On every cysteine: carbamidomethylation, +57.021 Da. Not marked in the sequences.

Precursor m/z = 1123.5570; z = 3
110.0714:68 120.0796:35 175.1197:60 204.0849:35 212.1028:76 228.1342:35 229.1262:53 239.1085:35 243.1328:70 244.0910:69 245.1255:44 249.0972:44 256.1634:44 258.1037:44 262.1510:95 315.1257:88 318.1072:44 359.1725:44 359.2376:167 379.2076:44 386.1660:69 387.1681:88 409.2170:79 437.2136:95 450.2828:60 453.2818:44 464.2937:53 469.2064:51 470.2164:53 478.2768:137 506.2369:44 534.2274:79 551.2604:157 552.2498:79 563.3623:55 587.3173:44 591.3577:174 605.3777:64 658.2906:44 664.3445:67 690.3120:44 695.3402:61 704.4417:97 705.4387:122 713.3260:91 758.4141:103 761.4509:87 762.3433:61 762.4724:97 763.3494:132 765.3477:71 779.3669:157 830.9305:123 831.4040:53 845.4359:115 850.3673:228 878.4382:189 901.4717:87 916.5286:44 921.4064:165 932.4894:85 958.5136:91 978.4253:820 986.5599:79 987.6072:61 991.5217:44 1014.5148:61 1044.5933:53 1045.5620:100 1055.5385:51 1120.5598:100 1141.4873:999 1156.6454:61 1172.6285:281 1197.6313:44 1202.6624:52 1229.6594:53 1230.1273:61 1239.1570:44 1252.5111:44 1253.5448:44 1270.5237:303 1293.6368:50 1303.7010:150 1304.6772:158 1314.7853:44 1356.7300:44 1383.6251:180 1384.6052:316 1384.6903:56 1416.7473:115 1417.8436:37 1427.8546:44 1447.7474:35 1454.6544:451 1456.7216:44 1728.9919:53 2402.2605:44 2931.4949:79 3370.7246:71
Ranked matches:
* VLGAHIIGPGAGEMINEAALALEYGASCEDIAR (confidence 0.99)
Modifications: only the fixed ones; Monoisotopic mass: 3367.6541 Da; Mass error: -1.5 ppm; Matched intensity: 54%; Precursor neutral mass: 3367.649 Da; Order taken from the database: V1-H5, P9-A11, G12-E13, N16-A19, C28-D30, I31-A32
Peak labels: 175.1197 [y1]; 359.2376 [y3]; 763.3494 [y6]; 850.3673 [y7]; 921.4064 [y8]; 978.4253 [y9]; 1141.4873 [y10]; 1270.5237 [y11]; 1383.6251 [y12]; 1454.6544 [y13]; 478.2768 [b5]; 591.3577 [b6]; 704.4417 [b7]; 761.4509 [b8]; 986.5599 [b11]; 1172.6285 [b13]; 1303.7010 [b14]; 1416.7473 [b15]; 901.4717 [b19 2+]; 229.1262 [y2-NH3]; 1252.5111 [y11-H2O]; 450.2828 [a5]; 563.3623 [a6]; 212.1028 [int. GPG]; 228.1342 [int. IN]; 243.1328 [int. LE]; 244.0910 [int. NE]; 256.1634 [int. AAL]; 315.1257 [int. NEA]; 318.1072 [int. GEM]; 359.1725 [int. MIN]; 379.2076 [int. LGAH]; 386.1660 [int. NEAA]; 110.0714 [imm. H]

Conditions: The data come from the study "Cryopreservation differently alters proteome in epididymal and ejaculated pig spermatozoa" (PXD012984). The sample was obtained from Sus scrofa domesticus. Experimental condition: material: spermatozoa. Proteins were proteolysed with trypsin. Measured on TripleTOF 5600.